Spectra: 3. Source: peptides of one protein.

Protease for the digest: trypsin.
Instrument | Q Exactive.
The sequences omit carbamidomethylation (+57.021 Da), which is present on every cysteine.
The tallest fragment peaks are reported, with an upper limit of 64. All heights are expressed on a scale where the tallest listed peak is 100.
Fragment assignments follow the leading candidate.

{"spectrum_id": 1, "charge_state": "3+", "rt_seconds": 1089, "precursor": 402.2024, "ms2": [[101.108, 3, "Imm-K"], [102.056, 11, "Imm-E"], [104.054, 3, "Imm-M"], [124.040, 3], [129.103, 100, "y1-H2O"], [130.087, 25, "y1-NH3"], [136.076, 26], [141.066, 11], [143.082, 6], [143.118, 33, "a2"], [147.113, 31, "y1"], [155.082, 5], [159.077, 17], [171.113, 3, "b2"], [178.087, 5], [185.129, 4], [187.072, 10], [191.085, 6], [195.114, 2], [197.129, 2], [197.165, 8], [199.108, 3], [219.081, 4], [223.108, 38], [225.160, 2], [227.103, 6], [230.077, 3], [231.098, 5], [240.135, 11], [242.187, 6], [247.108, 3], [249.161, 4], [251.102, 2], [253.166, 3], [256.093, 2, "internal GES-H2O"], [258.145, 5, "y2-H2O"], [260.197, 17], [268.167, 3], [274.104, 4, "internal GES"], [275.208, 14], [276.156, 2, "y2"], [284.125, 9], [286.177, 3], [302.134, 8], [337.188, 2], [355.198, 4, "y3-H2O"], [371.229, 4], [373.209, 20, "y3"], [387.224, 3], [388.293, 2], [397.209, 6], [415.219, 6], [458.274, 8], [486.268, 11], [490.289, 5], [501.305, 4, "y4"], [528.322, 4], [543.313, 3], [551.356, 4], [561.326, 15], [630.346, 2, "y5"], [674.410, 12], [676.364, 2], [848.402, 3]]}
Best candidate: AVGESMEKPEK
Certainty: confident, 99%
Alternatives: none found

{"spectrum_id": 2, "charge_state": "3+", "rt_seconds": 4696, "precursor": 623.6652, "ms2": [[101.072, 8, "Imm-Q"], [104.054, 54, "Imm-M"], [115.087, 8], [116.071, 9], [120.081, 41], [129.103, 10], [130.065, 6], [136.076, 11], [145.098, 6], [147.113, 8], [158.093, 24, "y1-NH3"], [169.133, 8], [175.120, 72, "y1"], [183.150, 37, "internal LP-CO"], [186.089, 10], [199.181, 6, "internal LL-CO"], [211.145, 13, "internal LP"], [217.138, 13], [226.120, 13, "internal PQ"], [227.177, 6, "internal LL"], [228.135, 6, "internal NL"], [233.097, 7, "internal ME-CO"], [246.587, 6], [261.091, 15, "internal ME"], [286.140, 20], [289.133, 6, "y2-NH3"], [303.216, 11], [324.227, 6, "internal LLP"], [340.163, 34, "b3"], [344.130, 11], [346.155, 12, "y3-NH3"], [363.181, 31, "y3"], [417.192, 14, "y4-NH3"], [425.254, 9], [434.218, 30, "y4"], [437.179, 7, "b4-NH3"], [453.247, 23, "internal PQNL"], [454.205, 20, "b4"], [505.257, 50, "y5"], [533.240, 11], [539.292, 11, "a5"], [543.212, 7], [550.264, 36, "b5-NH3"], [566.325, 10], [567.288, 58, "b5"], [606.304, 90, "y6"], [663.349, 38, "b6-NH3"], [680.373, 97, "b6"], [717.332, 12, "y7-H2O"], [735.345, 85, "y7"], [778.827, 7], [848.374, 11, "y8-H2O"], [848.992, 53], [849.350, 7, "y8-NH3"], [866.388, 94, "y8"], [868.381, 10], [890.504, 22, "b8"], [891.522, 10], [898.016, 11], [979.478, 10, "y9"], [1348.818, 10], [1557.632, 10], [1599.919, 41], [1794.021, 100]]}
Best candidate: NPQNLLPIIMETAAGMR
Certainty: confident, 99%
Alternatives: none found

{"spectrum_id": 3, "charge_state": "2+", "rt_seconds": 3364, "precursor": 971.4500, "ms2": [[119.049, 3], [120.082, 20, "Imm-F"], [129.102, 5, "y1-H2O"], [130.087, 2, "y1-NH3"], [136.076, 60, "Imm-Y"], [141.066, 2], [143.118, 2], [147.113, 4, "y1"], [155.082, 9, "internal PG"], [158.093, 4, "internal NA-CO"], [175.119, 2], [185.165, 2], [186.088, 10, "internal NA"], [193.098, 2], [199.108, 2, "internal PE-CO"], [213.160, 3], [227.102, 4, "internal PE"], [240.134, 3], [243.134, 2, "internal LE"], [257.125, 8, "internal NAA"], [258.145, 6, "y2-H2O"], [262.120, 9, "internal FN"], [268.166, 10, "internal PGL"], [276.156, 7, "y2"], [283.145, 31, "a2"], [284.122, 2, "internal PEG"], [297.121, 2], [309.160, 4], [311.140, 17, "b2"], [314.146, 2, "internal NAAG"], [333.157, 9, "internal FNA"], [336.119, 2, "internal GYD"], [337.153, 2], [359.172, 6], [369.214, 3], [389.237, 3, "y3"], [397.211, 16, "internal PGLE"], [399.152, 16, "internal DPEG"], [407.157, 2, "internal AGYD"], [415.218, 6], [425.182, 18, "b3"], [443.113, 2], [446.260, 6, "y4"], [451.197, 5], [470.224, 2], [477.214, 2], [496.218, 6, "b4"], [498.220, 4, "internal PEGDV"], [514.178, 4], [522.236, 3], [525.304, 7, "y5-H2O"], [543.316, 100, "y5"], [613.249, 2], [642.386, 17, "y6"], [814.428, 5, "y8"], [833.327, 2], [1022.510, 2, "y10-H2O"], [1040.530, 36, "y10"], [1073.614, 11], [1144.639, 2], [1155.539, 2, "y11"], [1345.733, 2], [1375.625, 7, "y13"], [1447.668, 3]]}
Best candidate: YFNAAGYDPEGDVPGLEK
Certainty: confident, 99%
Alternatives: none found

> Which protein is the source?
UDP-glucose 4-epimerase (galE, A0AAE6IVK3, Treponema phagedenis).

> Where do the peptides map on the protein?
AVGESMEKPEK (77-87), YFNAAGYDPEGDVPGLEK (167-184), NPQNLLPIIMETAAGMR (185-201).

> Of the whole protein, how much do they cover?
They account for 46 of the protein's 325 residues (14%).